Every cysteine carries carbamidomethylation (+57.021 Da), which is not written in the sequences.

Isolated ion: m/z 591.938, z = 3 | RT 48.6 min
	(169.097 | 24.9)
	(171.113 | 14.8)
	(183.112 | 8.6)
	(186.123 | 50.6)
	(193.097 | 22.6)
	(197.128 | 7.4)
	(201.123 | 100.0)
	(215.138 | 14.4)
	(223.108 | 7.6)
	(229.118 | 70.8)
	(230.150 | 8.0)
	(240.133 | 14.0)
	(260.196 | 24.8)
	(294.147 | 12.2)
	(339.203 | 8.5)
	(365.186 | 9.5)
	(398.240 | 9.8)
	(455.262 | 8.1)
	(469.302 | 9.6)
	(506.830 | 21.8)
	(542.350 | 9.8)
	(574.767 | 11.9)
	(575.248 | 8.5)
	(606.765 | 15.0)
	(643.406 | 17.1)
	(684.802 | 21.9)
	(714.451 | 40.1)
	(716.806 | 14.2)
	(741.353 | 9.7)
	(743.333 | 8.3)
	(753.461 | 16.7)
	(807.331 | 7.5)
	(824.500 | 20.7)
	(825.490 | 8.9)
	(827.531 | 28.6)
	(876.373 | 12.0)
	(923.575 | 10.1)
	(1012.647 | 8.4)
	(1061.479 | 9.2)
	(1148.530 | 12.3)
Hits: {"VELGYSGKDW[Oxidation]EEAM[Oxidation]K": 0.35}
Precursor neutral mass: 1772.792 Da
Assigned peaks: 201.123 (a2), 229.118 (b2), 230.150 (y2-CH4SO), 294.147 (y2), 365.186 (y3), 574.767 (y10-CH4SO^2), 575.248 (internal KDW[Oxidation]E), 606.765 (y10^2), 684.802 (y12-CH4SO^2), 716.806 (y12^2), 807.331 (y6-H2O), 876.373 (y7-CH4SO)

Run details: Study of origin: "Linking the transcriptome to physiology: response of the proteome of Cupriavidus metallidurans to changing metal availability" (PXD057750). Species sampled: Cupriavidus metallidurans CH34. Sample details: medium: Tris-buffered mineral salt medium with sodium gluconate. Proteins were subjected to digestion with trypsin. Instrument = Orbitrap Exploris 480; fragmentation = HCD.